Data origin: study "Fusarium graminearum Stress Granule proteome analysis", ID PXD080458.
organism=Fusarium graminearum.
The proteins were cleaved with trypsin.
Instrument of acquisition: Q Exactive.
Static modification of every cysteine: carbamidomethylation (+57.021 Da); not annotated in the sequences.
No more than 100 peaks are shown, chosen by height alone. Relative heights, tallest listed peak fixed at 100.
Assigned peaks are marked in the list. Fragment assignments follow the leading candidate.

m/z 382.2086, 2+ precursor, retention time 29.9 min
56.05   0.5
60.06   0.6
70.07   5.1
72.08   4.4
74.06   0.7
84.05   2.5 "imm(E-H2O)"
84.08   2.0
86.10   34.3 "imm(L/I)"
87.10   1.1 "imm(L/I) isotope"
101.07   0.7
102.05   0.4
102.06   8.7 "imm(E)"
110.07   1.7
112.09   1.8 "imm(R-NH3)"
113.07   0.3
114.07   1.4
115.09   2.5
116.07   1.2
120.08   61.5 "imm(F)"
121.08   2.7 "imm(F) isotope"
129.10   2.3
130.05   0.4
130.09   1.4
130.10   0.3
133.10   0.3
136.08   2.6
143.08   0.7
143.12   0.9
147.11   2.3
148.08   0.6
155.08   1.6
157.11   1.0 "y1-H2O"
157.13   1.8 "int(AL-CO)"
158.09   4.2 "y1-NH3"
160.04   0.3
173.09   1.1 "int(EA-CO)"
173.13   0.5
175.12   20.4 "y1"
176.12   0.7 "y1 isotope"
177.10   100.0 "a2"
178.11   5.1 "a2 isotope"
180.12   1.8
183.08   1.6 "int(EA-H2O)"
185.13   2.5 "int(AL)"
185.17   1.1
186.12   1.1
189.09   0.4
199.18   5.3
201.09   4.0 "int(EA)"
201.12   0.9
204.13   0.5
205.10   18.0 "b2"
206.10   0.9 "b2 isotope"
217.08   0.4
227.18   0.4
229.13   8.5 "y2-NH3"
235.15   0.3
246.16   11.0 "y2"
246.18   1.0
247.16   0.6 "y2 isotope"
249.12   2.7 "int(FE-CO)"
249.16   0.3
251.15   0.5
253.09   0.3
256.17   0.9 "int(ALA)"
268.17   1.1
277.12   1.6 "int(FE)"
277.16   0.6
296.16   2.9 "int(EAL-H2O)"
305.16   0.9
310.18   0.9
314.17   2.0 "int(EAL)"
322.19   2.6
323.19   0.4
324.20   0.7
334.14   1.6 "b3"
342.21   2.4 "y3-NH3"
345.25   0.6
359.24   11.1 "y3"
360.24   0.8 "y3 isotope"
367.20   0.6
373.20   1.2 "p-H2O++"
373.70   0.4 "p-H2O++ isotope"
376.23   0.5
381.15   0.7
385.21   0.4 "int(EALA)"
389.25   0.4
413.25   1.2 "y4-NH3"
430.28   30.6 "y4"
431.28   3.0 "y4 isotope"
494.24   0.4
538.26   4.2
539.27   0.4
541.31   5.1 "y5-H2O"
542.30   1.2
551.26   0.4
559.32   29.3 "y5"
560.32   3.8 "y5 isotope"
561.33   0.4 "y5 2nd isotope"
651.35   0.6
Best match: GFEALAR (prob. 99%)
Calculated monoisotopic mass: 762.4024 Da
Precursor mass error: +0.3 ppm
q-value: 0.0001
Precursor neutral mass: 762.403 Da